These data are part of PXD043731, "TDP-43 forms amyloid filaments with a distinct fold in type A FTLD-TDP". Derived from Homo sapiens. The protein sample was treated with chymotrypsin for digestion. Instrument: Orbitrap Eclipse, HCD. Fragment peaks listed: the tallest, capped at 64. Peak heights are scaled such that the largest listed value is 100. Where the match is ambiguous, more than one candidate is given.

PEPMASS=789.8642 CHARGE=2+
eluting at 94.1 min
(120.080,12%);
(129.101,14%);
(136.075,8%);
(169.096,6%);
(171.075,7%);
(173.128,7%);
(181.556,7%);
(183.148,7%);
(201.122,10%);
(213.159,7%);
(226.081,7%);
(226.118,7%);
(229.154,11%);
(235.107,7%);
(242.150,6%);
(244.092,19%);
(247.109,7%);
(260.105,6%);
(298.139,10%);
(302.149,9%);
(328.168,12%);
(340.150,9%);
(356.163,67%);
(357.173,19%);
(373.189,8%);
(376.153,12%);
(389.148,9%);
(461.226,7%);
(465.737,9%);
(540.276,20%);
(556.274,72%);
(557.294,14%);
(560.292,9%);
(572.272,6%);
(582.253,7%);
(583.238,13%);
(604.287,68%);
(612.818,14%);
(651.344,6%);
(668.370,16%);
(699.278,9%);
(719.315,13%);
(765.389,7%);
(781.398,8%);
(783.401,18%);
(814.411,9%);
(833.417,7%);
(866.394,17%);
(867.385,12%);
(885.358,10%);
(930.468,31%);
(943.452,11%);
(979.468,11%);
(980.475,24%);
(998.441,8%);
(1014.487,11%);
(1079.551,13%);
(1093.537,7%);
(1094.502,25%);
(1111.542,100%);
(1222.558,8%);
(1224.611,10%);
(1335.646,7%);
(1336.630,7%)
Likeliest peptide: QDLQDIFDPSRNM
ID confidence: low
Lower-ranked matches: QDLQDLFDPSRNM - low
Peak identities under the best match: 604.287 y5+, 1094.502 y9+, 357.173 b3+, 244.092 b2+, 866.394 y7+, 719.315 y6+, 583.238 b5-NH3+, 120.080 imm(F), 979.468 y8+, 340.150 b3-NH3+, 1222.558 y10+, 582.253 b5-H2O+, 226.081 b2-H2O+, 1335.646 y11+